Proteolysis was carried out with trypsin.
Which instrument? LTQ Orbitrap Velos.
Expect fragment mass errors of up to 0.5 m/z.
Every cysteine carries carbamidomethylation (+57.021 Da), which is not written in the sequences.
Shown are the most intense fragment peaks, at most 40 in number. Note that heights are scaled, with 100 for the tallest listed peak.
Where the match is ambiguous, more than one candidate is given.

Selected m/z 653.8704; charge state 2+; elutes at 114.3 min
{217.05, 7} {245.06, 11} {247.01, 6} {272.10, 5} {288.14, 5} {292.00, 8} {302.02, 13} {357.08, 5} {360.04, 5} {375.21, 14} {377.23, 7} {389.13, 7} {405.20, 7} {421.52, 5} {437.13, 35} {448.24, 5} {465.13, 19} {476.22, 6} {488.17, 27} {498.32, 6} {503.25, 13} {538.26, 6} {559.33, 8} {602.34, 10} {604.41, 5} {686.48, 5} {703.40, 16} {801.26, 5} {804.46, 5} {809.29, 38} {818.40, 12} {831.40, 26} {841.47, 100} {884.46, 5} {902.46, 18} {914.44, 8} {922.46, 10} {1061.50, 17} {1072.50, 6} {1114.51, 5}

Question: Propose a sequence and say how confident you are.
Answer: AYGLAQTVQSIR - 90%

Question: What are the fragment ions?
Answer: 831.40 y7, 902.46 y8, 703.40 y6, 375.21 y3, 503.25 y4, 602.34 y5, 914.44 b9-H2O, 292.00 b3, 377.23 a4, 405.20 b4, 217.05 b2-H2O, 1072.50 y10, 476.22 b5, 1114.51 b11-H2O, 288.14 y2, 448.24 a5, 686.48 y6-NH3, 804.46 b8, 604.41 b6, 884.46 y8-H2O